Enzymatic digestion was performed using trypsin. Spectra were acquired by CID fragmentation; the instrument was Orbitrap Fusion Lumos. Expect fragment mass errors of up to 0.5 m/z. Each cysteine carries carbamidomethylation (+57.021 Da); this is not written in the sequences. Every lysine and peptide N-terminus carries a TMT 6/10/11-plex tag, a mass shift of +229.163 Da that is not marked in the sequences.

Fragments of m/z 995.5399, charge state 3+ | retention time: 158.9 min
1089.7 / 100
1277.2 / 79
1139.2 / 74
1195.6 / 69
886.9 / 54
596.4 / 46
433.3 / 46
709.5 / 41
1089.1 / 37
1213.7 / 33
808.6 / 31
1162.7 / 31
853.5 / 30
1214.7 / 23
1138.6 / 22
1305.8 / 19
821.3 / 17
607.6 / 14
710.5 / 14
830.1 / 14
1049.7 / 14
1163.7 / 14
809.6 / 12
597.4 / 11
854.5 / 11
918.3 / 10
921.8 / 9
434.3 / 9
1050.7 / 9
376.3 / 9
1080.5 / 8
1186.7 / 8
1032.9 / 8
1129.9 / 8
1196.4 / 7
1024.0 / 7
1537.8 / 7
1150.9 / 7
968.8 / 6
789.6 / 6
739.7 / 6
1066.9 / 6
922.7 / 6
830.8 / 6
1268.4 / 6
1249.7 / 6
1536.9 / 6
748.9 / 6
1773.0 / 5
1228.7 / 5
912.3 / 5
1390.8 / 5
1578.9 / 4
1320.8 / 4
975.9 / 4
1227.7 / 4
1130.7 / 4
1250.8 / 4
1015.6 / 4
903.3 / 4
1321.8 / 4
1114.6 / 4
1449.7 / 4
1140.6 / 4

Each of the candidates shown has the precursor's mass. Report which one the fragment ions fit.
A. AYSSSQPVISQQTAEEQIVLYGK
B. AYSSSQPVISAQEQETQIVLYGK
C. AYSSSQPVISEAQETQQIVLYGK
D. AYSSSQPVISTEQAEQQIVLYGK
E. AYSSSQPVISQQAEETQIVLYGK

Choice B (AYSSSQPVISAQEQETQIVLYGK). Matched b and y ions by option: 14 for A, 17 for B, 15 for C, 14 for D and 15 for E.

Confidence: confident
Interpreted peaks:
376.3,y1
433.3,y2
434.3,y2+i
596.4,y3
597.4,y3+i
709.5,y4
710.5,y4+i
789.6,b13²⁺
808.6,y5
809.6,y5+i
853.5,b6
854.5,b6+i
912.3,y14²⁺
918.3,b15²⁺
921.8,y6
922.7,y6+i
1049.7,y7
1050.7,y7+i
1066.9,y17²⁺
1089.1,b18²⁺
1138.6,b19²⁺
1150.9,y8
1162.7,b9
1163.7,b9+i
1195.6,b20²⁺
1249.7,b10
1250.8,b10+i
1320.8,b11
1321.8,b11+i
1390.8,y10-NH3
1536.9,y11
1537.8,y11+i